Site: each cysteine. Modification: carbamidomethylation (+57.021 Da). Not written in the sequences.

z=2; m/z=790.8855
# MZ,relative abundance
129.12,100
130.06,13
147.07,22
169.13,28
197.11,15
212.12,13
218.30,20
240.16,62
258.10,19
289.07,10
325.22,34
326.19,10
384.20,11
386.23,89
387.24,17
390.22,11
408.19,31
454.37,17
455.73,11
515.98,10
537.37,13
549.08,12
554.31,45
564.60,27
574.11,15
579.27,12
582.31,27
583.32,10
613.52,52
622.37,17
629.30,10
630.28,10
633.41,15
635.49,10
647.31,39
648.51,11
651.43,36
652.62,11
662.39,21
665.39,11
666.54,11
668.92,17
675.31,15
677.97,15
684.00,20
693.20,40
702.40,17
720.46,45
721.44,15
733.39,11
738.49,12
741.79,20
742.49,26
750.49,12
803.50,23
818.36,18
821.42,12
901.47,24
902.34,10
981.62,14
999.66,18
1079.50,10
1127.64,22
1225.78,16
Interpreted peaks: y(1) 147.07, y(3) 289.07, y(4) 386.23, y(6) 554.31, y(8) 818.36, y(12)(2+) 662.39, b(2) 258.10, b(4) 454.37, b(5) 582.31, y(1)-H2O 129.12, y(8)-H3PO4 720.46, y(9)-H3PO4 901.47, y(13)-H3PO4(2+) 677.97, b(2)-H2O 240.16, b(6)-H3PO4 665.39, b(12)-H3PO4(2+) 633.41, b(13)-H3PO4(2+) 668.92, y(12)-H3PO4(2+) or y(11)(2+) 613.52, p-H3PO4(2+) 741.79, y(4) M+1 387.24, b(5) M+1 583.32, y(9)-H3PO4 M+1 902.34
Suggested sequence: KEPVKT[Phospho]PS[Phospho]PAPAAK
Confidence in the match: 99%
Elemental formula: C64H111N17O25P2; Theoretical neutral mass: 1579.7412 Da; Precursor mass error: +9.6 ppm; Intensity explained: 48%; Bonds covered: 8 of 13; Protein match: Actin-binding protein (ABP1, P15891); Location: 176-189; Precursor neutral mass: 1579.756 Da; Order not shown by the fragments: K1-E2, P3-V4, P7-S8, P9-A10

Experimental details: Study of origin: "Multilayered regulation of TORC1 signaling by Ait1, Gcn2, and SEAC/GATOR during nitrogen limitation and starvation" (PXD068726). The material is from Saccharomyces cerevisiae. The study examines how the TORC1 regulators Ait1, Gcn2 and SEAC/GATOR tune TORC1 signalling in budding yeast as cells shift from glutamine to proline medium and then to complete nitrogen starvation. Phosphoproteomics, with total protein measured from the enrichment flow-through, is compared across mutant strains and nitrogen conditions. Digestion protease: trypsin. The peptides were measured on Orbitrap Fusion Lumos. Fragment m/z values are accurate only to about 0.5.